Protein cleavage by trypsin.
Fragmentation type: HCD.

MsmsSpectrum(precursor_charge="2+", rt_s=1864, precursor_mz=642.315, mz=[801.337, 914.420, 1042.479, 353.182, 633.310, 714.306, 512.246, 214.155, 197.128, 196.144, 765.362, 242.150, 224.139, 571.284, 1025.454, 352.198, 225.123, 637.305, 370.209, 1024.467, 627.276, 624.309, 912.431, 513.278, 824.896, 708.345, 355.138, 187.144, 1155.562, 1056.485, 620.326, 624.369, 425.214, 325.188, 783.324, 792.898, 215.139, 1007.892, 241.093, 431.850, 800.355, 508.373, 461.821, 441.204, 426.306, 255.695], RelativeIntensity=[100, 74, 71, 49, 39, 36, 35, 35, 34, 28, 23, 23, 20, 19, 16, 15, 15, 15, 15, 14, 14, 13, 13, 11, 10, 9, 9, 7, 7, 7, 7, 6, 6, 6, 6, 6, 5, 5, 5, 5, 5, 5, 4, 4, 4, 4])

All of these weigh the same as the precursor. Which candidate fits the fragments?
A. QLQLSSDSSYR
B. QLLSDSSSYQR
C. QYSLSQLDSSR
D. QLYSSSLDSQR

A, QLQLSSDSSYR. The number of matched b and y ions is 10 for A, 3 for B, 2 for C and 4 for D.

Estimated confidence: 99%
Peak annotations: 425.214: y_3 | 512.246: y_4 | 627.276: y_5 | 714.306: y_6 | 801.337: y_7 | 914.420: y_8 | 1042.479: y_9 | 1155.562: y_10 | 242.150: b_2 | 370.209: b_3 | 783.324: y_7-H2O | 1024.467: y_9-H2O | 1025.454: y_9-NH3 | 224.139: b_2-H2O | 225.123: b_2-NH3 | 352.198: b_3-H2O | 353.182: b_3-NH3 | 214.155: a_2 | 633.310: p-H2O++